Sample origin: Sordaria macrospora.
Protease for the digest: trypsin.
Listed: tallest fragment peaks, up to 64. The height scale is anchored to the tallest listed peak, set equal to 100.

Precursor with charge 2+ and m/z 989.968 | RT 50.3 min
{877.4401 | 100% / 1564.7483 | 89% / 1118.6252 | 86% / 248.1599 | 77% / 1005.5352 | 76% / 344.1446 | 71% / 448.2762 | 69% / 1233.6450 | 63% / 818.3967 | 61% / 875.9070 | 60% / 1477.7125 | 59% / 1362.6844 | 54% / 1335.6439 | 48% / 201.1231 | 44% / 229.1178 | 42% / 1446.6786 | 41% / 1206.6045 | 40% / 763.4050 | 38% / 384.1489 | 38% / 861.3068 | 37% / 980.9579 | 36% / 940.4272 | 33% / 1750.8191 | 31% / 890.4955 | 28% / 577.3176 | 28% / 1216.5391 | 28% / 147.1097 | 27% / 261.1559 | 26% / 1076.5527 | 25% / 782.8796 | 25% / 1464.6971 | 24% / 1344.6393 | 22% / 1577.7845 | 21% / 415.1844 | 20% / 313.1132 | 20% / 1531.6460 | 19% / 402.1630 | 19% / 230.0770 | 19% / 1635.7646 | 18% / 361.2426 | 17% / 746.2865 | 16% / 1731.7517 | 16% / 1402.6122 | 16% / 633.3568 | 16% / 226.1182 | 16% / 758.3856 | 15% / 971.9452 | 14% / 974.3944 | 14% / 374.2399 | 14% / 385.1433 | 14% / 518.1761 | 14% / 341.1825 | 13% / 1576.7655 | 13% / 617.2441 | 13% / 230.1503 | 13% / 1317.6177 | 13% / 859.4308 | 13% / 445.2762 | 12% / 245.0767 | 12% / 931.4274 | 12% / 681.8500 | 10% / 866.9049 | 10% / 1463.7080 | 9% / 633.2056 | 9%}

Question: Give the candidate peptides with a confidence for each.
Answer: {"VEDASDEDLKNWESLTK": 0.99}

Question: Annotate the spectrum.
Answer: {"a2+": 201.1231, "b2+": 229.1178, "y2-H2O+": 230.1503, "ED internal": 245.0767, "y2+": 248.1599, "b3+": 344.1446, "y3+": 361.2426, "b4+": 415.1844, "y4+": 448.2762, "y5+": 577.3176, "b6+": 617.2441, "y11++": 681.8500, "b7+": 746.2865, "y6+": 763.4050, "y13++": 782.8796, "y14++": 818.3967, "y7-H2O+": 859.4308, "b8+": 861.3068, "y15-H2O++": 866.9049, "y15++": 875.9070, "y7+": 877.4401, "y16-H2O++": 931.4274, "y16++": 940.4272, "b9+": 974.3944, "p-H2O++": 980.9579, "y8+": 1005.5352, "y9+": 1118.6252, "b11+": 1216.5391, "y10+": 1233.6450, "y11+": 1362.6844, "b12+": 1402.6122, "y12+": 1477.7125, "b13+": 1531.6460, "y13+": 1564.7483, "y14+": 1635.7646, "b15+": 1731.7517, "y15+": 1750.8191}
Probably co-isolated: NDTALQEEGEGSLSTALGGK/2 at m/z 988.97, with b2+ 230.0770, y3+ 261.1559, y4+ 374.2399, b4+ 402.1630, y5+ 445.2762, y7+ 633.3568, y10+ 890.4955, y12+ 1076.5527